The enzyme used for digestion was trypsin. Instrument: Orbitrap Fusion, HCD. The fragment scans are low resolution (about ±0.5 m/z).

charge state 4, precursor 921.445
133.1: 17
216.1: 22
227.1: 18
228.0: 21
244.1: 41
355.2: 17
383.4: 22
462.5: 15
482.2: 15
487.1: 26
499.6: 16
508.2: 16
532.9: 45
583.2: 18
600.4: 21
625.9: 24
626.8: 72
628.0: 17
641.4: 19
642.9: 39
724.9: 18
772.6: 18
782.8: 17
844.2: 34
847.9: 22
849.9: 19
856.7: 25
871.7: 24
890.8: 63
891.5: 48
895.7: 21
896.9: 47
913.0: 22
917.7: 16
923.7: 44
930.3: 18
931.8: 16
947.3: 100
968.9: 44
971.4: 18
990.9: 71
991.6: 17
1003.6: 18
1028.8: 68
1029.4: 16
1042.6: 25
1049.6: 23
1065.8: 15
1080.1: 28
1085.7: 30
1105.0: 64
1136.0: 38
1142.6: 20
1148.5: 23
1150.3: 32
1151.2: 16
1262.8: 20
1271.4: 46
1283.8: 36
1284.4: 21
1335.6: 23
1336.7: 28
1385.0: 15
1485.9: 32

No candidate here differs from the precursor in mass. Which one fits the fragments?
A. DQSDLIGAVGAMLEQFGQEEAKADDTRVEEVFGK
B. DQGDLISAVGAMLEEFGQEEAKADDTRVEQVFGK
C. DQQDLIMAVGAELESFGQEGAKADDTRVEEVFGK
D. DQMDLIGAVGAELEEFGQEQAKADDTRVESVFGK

(C)
Matched b and y ions stand at 10 for A, 7 for B, 26 for C and 9 for D.

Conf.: very strong
Ions assigned: 482.2 y8++ | 532.9 y9++ | 782.8 y14++ | 968.9 y18++ | 1085.7 y20++ | 1150.3 y21++ | 847.9 y23+++ | 871.7 y24+++ | 1335.6 y25++ | 890.8 y25+++ | 1385.0 y26++ | 923.7 y26+++ | 947.3 y27+++ | 1485.9 y28++ | 990.9 y28+++ | 1028.8 y29+++ | 244.1 b2 | 487.1 b4 | 844.2 b7 | 1142.6 b11 | 227.1 b2-NH3 | 583.2 b5-NH3 | 216.1 a2 | 1271.4 b12 or y23++